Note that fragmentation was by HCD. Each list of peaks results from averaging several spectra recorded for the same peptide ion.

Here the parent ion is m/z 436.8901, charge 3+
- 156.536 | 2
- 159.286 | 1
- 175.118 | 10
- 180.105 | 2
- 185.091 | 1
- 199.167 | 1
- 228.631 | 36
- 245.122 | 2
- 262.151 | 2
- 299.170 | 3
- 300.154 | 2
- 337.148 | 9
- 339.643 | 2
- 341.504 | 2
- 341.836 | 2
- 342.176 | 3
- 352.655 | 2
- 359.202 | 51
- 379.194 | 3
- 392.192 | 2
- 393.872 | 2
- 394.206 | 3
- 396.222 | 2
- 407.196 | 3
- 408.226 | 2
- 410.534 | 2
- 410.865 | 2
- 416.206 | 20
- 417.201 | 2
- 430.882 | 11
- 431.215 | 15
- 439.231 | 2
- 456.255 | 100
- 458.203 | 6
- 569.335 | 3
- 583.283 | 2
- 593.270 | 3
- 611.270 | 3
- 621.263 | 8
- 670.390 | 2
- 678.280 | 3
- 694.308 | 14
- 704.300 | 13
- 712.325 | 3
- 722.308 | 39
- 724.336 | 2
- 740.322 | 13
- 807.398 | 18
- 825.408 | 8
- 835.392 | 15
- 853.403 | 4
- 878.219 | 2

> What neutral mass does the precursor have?
M = (m/z − 1.00728) × 3 = 1307.648 Da.

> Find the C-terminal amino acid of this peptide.
R, arginine.

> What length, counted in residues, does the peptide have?
It contains 11 residues.

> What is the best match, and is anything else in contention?
EPQVYTLPPSR with a sodium ion in place of a proton (+21.982 Da) (unlocalised), probability 99%

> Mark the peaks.
175.118 y1 +R, 262.151 y2 +S, 359.202 y3 +P, 180.105 y3++, 456.255 y4 +P, 228.631 y4++, 569.335 y5 +L, 670.390 y6 +T, 740.322 b6, 853.403 b7 +L, 245.122 y2-NH3, 342.176 y3-NH3, 439.231 y4-NH3, 408.226 y7-H2O++, 458.203 b4-H2O, 621.263 b5-H2O, 722.308 b6-H2O, 835.392 b7-H2O, 712.325 a6, 825.408 a7, 430.882 precursor-H2O+++, 431.215 precursor-NH3+++, 185.091 int(PS)

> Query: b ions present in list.
b6 and b7.

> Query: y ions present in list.
y1, y2, y3, y4, y5 and y6.